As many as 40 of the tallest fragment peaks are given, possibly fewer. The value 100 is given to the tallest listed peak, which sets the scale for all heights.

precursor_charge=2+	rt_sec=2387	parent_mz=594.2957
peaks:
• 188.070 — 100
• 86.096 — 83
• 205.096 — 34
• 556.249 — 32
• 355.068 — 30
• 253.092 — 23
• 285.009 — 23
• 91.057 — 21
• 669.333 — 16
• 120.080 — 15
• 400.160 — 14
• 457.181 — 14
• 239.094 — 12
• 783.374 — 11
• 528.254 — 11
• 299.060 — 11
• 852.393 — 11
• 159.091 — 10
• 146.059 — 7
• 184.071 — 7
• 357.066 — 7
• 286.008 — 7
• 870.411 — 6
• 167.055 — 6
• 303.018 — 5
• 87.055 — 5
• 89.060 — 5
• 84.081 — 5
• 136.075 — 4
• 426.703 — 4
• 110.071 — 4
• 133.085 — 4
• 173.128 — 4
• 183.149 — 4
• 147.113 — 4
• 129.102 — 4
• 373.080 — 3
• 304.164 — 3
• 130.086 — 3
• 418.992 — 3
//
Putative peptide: DHFGVINSIW, confident
Modifications: none
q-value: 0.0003
Precursor neutral mass: 1186.577 Da
Order not fixed by the main ion series: D1-H2
Annotation: 205.096 is y1 +W, 253.092 is b2 +DH, 400.160 is b3 +F, 457.181 is b4 +G, 556.249 is b5 +V, 669.333 is b6 +I, 783.374 is b7 +N, 870.411 is b8 +S, 852.393 is b8-H2O, 426.703 is b8-H2O²⁺, 528.254 is a5, 304.164 is int. FGV, 86.096 is imm L/I, 87.055 is imm N, 110.071 is imm H, 120.080 is imm F, 159.091 is imm W

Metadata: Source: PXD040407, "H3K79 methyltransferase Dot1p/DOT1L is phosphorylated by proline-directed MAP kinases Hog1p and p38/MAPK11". This one is from Saccharomyces cerevisiae. The study maps sites on the H3K79 methyltransferase Dot1p that are phosphorylated by the MAP kinase Hog1p, using in vitro kinase assays with dead-kinase controls (Hog1p-K52R, Hog1p-D144A) to rule out co-purified kinases. This entry holds one run: Dot1p purified from a yeast hog1 slt2 double-knockout strain. Sample conditions: material: purified Dot1p protein (gel band). Digested with trypsin. Acquisition was done on Q Exactive HF.